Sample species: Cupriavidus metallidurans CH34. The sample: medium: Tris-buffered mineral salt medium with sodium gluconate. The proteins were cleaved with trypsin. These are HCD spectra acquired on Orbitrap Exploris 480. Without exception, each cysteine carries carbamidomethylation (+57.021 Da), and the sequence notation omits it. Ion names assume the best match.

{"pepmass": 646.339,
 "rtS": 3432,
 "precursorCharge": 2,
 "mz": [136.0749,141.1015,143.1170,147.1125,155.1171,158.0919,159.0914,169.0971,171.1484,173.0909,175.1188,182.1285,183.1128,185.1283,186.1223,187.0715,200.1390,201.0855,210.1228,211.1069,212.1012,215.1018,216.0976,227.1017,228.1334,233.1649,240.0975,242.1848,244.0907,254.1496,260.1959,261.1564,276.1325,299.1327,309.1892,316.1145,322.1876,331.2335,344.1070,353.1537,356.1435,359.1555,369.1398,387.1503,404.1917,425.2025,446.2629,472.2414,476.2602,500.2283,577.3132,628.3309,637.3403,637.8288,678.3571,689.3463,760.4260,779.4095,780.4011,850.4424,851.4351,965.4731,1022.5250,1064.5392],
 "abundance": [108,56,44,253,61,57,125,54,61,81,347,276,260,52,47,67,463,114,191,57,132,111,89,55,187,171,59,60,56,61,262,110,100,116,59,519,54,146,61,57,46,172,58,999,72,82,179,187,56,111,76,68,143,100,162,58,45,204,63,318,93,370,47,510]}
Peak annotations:
158.09 y1-NH3
175.12 y1
200.14 a2
210.12 b2-H2O
211.11 b2-NH3
228.13 b2
309.19 b3-H2O
425.20 b4-NH3
476.26 y4
577.31 y5
637.34 parent-H2O++
637.83 parent-NH3++
678.36 y6
779.41 y7
850.44 y8
965.47 y9
1064.54 y10
Top candidate: QVVDATTTGLMR
Chance of being right: 0.99
Intensity explained: 36%
Backbone bonds with an ion: 8 of 11
From protein: Glutamate and aspartate transporter subunit periplasmic-binding component of ABC superfamily (gltI, Q1LRJ8)
Protein's organism: Cupriavidus metallidurans